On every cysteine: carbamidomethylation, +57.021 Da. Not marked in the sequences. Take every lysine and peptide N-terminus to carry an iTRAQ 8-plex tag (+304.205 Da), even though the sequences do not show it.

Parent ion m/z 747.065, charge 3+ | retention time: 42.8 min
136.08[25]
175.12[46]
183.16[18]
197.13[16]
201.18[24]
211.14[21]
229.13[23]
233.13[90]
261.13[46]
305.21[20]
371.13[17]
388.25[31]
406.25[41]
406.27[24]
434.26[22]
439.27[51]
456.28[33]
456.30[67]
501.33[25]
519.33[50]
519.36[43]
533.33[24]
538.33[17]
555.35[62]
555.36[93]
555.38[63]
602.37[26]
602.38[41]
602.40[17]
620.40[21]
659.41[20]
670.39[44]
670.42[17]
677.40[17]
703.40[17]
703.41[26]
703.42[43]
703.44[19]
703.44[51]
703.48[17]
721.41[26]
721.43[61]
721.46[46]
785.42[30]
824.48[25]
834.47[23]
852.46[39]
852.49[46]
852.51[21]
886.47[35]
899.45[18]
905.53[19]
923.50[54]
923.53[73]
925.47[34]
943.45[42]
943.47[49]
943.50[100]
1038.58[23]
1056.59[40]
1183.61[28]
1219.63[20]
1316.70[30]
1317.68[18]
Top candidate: TLTTMAPYLGTDDVPLAR 99%
Modifications: only the fixed ones | Monoisotopic mass: 2238.1873 Da | Protein match: Importin N-terminal domain-containing protein (IPO4, A0ABI8A2H7) | Organism: Felis catus
Labelled peaks: 136.08: immonium Y | 175.12: y1+ | 197.13: int. VP | 211.14: int. PL | 229.13: y2-NH3+ | 233.13: int. PY-CO | 261.13: int. PY | 305.21: tag ion | 406.25: b1+ | 439.27: y4-NH3+ | 456.30: y4+ | 501.33: b2-H2O+ | 519.33: b2+ | 538.33: y5-NH3+ | 555.36: y5+ | 602.38: b3-H2O+ | 620.40: b3+ | 670.39: y6+ | 703.42: b4-H2O+ | 721.43: b4+ | 785.42: y7+ | 834.47: b5-H2O+ | 852.49: b5+ | 886.47: y8+ | 923.53: b6+ | 925.47: y9-H2O+ | 943.47: y9+ | 1038.58: y10-H2O+ | 1056.59: y10+ | 1183.61: b8+ | 1219.63: y11+ | 1316.70: y12+

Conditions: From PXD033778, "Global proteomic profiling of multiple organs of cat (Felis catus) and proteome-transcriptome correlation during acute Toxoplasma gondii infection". The sample originates from Felis catus. Sample details: time: 7 days post-infection. Digestion of the proteins employed trypsin. Source instrument: TripleTOF 5600.